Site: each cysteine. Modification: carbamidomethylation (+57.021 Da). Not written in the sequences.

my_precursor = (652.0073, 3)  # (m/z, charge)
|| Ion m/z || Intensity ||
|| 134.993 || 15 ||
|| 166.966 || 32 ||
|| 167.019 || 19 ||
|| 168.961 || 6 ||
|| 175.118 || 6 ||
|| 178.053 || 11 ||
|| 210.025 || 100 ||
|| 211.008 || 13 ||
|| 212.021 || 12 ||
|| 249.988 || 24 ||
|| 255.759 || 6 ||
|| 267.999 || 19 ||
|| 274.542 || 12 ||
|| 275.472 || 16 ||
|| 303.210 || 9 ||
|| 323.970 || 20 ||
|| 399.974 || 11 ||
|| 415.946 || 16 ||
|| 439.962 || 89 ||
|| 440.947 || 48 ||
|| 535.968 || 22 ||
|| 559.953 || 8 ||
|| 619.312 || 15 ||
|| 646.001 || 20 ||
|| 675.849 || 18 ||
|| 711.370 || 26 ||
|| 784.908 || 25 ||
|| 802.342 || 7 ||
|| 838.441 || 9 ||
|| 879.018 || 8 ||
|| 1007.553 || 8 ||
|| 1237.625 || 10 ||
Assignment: QGSLFAIANDVKYDEKR, 90%
Chemical formula: C86H136N24O28
Calculated mass: 1952.9956 Da
Precursor error: +2.3 ppm
Cleavages seen: 7 of 16
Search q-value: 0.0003
Explained peaks: {"175.118": "y(1) +R", "303.210": "y(2) +K", "838.441": "y(6)", "1237.625": "y(10)", "619.312": "y(10)²⁺", "675.849": "y(11)²⁺ +I", "711.370": "y(12)²⁺ +A", "784.908": "y(13)²⁺ +F", "646.001": "precursor-H2O³⁺"}

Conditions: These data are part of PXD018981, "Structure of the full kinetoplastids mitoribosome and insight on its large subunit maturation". Species listed for the study: Leishmania tarentolae and Trypanosoma cruzi cruzi. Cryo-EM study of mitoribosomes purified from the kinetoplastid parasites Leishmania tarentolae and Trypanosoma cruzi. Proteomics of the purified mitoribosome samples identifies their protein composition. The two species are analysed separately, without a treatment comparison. Digestion: trypsin. What were the spectra measured on? Q Exactive.